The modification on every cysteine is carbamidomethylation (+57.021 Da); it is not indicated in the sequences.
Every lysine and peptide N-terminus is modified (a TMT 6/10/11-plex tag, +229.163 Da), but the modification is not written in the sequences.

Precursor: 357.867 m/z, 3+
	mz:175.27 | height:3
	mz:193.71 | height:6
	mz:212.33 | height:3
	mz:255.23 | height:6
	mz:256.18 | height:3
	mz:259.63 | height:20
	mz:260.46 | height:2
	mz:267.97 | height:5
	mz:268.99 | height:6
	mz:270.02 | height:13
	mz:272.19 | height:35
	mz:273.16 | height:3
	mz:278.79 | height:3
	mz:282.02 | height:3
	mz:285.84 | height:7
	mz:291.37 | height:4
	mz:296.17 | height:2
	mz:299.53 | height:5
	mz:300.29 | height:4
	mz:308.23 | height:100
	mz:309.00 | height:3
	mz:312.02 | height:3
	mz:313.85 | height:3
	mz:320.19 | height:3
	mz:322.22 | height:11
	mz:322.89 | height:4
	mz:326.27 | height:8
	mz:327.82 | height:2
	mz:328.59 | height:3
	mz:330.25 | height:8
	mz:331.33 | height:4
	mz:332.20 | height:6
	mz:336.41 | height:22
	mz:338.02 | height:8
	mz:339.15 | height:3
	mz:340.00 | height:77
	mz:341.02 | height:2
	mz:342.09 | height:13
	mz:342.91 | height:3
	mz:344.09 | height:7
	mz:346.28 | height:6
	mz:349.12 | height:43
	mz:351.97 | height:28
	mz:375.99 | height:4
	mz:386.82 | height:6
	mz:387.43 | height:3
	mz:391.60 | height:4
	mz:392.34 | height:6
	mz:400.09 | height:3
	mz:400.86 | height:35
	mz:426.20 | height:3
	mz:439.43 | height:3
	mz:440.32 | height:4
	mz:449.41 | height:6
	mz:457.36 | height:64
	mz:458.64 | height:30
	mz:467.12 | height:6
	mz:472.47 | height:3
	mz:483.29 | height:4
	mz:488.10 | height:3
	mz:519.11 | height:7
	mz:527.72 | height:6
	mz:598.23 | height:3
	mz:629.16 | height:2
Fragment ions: 272.19 is y2, 457.36 is y4, 308.23 is b4^2, 400.86 is b6^2, 351.97 is prec-H2O^3
Assignment: RGGDGQPR - 0.98
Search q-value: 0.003 | From protein: Tudor domain-containing protein 3 (Tdrd3, Q91W18) | Residues: 719-726 | Organism: Mus musculus

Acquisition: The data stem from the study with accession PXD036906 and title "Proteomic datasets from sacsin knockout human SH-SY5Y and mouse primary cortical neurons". Species sampled: Mus musculus. The digest was prepared with trypsin. Precursors were fragmented using CID. Fragment m/z values are accurate only to about 0.5.